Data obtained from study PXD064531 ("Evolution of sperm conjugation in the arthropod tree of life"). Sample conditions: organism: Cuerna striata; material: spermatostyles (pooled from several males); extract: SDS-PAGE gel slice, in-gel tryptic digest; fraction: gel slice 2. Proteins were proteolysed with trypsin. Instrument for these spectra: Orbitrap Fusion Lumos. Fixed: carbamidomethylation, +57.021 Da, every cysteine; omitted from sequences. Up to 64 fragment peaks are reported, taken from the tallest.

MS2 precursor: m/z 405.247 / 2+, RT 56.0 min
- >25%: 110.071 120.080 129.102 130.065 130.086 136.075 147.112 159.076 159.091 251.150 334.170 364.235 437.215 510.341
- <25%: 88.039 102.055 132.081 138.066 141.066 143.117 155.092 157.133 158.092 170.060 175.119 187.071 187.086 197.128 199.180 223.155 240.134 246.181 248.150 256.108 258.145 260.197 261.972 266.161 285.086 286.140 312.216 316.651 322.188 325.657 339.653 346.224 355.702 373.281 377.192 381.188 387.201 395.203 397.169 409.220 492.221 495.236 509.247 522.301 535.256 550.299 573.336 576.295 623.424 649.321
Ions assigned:
147.112  y(1)
260.197  y(2)
373.281  y(3)
510.341  y(4)
623.424  y(5)
312.216  y(5)²⁺
187.071  b(2)
437.215  b(4)
550.299  b(5)
129.102  y(1)-H2O
130.086  y(1)-NH3
88.039  a(1)
159.076  a(2)
409.220  a(4)
522.301  a(5)
322.188  int ALH
364.235  int LHL
110.071  imm. H
Possible sequences:
- DALHLLK: 99%
PTMs: none | Bond coverage: 5 of 6 | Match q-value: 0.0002 | Protein: Vitellogenin domain-containing protein (g.29679, A0A1B6H2A9) | Observed mass: 808.479 Da